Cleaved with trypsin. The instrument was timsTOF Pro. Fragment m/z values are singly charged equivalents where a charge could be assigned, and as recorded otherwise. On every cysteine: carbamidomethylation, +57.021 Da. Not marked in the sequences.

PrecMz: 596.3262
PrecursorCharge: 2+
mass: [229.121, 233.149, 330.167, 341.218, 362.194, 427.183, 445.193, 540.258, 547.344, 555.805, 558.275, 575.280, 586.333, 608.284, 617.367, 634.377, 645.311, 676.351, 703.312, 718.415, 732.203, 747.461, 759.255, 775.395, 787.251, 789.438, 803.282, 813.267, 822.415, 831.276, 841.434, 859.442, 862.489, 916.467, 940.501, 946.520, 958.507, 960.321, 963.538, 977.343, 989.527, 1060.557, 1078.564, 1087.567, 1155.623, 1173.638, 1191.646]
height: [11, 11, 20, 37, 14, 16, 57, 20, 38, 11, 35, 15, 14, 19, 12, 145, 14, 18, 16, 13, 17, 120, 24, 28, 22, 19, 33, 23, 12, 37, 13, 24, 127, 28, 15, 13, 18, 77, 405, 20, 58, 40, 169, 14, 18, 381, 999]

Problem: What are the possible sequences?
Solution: IDTDLSK[hydroxyisobutyryl]VSK
P(correct): 90%

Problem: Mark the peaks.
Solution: precursor (1191.646), y8 (963.538), y9 (1078.564), y5 (634.377), y7 (862.489), y6 (747.461), b4 (445.193), y9-H2O (1060.557), y4 (547.344), b5 (558.275), b7 (859.442), b3 (330.167), b8 (958.507), b4-H2O (427.183), b8-H2O (940.501), b6 (645.311), y8-NH3 (946.520), b7-H2O (841.434), b2 (229.121)

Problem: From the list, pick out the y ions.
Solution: y4, y5, y6, y7, y8 and y9.